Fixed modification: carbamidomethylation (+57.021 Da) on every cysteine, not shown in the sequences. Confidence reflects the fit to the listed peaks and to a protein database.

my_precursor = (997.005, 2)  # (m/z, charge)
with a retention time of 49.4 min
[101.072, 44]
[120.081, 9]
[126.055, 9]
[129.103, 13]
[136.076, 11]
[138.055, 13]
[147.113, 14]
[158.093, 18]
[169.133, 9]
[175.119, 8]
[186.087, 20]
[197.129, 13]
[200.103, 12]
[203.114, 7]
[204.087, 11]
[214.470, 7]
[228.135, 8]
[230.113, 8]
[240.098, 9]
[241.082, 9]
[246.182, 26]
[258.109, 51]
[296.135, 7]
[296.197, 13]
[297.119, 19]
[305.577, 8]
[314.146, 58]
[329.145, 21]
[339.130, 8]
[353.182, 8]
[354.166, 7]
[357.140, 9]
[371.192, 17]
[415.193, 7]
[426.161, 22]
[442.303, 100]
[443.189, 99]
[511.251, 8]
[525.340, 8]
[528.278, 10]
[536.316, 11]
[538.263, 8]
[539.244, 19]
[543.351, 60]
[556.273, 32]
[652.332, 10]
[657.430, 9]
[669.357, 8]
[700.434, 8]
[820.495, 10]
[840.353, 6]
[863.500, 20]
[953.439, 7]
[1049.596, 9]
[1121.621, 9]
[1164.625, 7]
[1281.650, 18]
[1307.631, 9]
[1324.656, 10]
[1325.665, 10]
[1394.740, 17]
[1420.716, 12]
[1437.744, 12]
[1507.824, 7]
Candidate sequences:
1. NAQEILCDSVYR[+0.9840]TPVVK, 0.90
Modifications: citrullination on R12
Molecular formula: C86H141N23O29S
Intensity explained: 80%
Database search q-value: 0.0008
Species: Mus musculus
Observed mass: 1991.995 Da
Order taken from the database: N1-A2, S9-V10, P14-V15
What each peak is: 442.303 is y4 | 443.189 is b4 | 543.351 is y5 | 314.146 is b3 | 258.109 is int(QE) | 101.072 is imm(Q) | 556.273 is b5 | 246.182 is y2 | 426.161 is b4-NH3 | 329.145 is int(AQE) | 863.500 is y7 | 186.087 is b2 | 539.244 is b5-NH3 | 297.119 is b3-NH3 | 158.093 is a2 | 371.192 is int(QEI) | 147.113 is y1 | 296.197 is int(PVV) | 129.103 is y1-H2O | 197.129 is int(PV) | 1420.716 is y12-NH3 | 200.103 is int(AQ) | 1437.744 is y12 | 136.076 is imm(Y) | 528.278 is a5 | 1325.665 is y11 isotope | 1324.656 is y11 | 652.332 is b6-NH3 | 1307.631 is y11-NH3 | 169.133 is int(PV-CO) | 240.098 is int(QE-H2O) | 1049.596 is y9 | 669.357 is b6 | 353.182 is int(QEI-H2O) | 525.340 is y5-H2O | 700.434 is y6 | 538.263 is b5-H2O | 230.113 is int(QE-CO) | 415.193 is a4 | 1164.625 is y10 | 296.135 is b3-H2O

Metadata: This one is from Mus musculus. The sample: treatment: pulsed SILAC heavy lysine diet. Enzymatic digestion was performed using trypsin. Dissociation method: HCD.